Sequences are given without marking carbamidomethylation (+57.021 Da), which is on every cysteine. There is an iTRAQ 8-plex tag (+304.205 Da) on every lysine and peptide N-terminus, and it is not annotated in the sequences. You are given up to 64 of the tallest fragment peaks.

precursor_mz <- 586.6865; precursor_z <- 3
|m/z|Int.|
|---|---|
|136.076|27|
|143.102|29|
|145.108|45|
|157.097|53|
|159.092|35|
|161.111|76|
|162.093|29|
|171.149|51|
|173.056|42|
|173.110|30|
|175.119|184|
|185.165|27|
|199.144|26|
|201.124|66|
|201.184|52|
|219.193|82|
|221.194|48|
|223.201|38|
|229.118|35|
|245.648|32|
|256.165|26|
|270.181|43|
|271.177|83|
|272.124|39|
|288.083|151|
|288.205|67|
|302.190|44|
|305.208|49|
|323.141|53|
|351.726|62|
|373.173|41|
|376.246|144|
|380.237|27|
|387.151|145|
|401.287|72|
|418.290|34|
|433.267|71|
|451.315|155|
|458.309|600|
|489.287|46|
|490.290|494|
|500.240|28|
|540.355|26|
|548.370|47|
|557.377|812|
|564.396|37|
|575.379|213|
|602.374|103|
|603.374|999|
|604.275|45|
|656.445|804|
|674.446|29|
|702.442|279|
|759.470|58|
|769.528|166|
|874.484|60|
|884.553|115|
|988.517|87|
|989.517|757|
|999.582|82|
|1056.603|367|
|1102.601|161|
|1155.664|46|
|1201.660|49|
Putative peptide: AGGLVGDDIVVGIIR, probability 0.99
Modified residues: only the fixed ones | Elemental formula: C71[13C]7H136N21[15N]O23 | Backbone bonds with an ion: 14 of 14 | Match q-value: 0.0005 | From protein: Adenylate kinase active site lid domain-containing protein (PTTT1_LOCUS12853, A0A8J9T915) | Protein positions: 53-67 | Neutral mass: 1757.038 Da | Order not shown by the fragments: none
Ion assignments: 175.119 (y1), 288.205 (y2), 401.287 (y3), 458.309 (y4), 557.377 (y5), 656.445 (y6), 769.528 (y7), 884.553 (y8), 999.582 (y9), 1056.603 (y10), 1155.664 (y11), 376.246 (b1), 433.267 (b2), 490.290 (b3), 603.374 (b4), 702.442 (b5), 759.470 (b6), 874.484 (b7), 989.517 (b8), 1102.601 (b9), 1201.660 (b10), 271.177 (y2-NH3), 540.355 (y5-NH3), 575.379 (a4), 674.446 (a5), 157.097 (int VG), 171.149 (int VV-CO), 173.056 (int GD), 199.144 (int VV), 201.124 (int DI-CO), 229.118 (int DI), 256.165 (int VVG), 270.181 (int GLV), 272.124 (int VGD), 288.083 (int GDD), 387.151 (int VGDD)

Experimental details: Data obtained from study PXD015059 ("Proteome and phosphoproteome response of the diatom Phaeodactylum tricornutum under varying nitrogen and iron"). Derived from Phaeodactylum tricornutum. The diatom Phaeodactylum tricornutum was grown under varying iron levels over a diel cycle, or under short-term nitrogen changes with different nitrogen sources. The proteome and phosphoproteome were profiled with iTRAQ labelling to find phosphorylation changes tied to nutrient status. Recorded for this sample: material: cells. The digesting enzyme was trypsin. Instrument used: LTQ Orbitrap Velos.